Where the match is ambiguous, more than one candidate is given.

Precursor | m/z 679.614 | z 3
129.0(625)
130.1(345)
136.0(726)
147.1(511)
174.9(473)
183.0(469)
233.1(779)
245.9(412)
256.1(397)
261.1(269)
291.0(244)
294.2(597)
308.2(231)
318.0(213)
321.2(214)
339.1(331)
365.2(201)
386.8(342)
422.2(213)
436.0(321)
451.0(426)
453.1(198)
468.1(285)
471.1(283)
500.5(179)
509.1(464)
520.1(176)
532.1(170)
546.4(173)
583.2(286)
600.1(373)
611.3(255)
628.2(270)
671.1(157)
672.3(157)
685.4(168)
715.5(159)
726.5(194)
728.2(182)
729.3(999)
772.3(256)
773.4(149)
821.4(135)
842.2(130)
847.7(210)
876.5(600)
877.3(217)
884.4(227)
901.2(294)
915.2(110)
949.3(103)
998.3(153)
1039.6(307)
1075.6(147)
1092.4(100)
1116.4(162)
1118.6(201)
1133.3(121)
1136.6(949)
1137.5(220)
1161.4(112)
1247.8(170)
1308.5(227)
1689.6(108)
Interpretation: [Acetyl]-C[Carbamidomethyl]AC[Carbamidomethyl]SNHEPYFGYSGAFK
Chance of being right: 55%
Runners-up: something else [45%]
Measured neutral mass: 2035.820 Da
Fragment assignments:
129.0(625) = y1-H2O
130.1(345) = unassigned
136.0(726) = immonium Y
147.1(511) = y1
174.9(473) = a1
183.0(469) = y3²⁺
233.1(779) = unassigned
245.9(412) = a2
256.1(397) = b2-H2O
261.1(269) = b4²⁺
291.0(244) = unassigned
294.2(597) = y2
308.2(231) = unassigned
318.0(213) = b5²⁺
321.2(214) = unassigned
339.1(331) = unassigned
365.2(201) = y3
386.8(342) = b6²⁺
422.2(213) = y4
436.0(321) = unassigned
451.0(426) = b7²⁺
453.1(198) = unassigned
468.1(285) = unassigned
471.1(283) = unassigned
500.5(179) = unassigned
509.1(464) = y5
520.1(176) = y9²⁺
532.1(170) = unassigned
546.4(173) = unassigned
583.2(286) = unassigned
600.1(373) = unassigned
611.3(255) = unassigned
628.2(270) = unassigned
671.1(157) = unassigned
672.3(157) = unassigned
685.4(168) = unassigned
715.5(159) = unassigned
726.5(194) = unassigned
728.2(182) = unassigned
729.3(999) = y7
772.3(256) = b6
773.4(149) = b6 13C
821.4(135) = unassigned
842.2(130) = unassigned
847.7(210) = unassigned
876.5(600) = y8
877.3(217) = y8 13C
884.4(227) = b7-NH3
901.2(294) = b7
915.2(110) = unassigned
949.3(103) = unassigned
998.3(153) = b8
1039.6(307) = y9
1075.6(147) = unassigned
1092.4(100) = unassigned
1116.4(162) = unassigned
1118.6(201) = unassigned
1133.3(121) = unassigned
1136.6(949) = y10
1137.5(220) = y10 13C
1161.4(112) = b9
1247.8(170) = unassigned
1308.5(227) = b10
1689.6(108) = unassigned

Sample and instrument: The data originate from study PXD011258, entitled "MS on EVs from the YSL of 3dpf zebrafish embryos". The sample material stems from Danio rerio. Digestion was done with trypsin. Acquired on LTQ Orbitrap with HCD. MS2 resolution: low (0.5 m/z tolerance).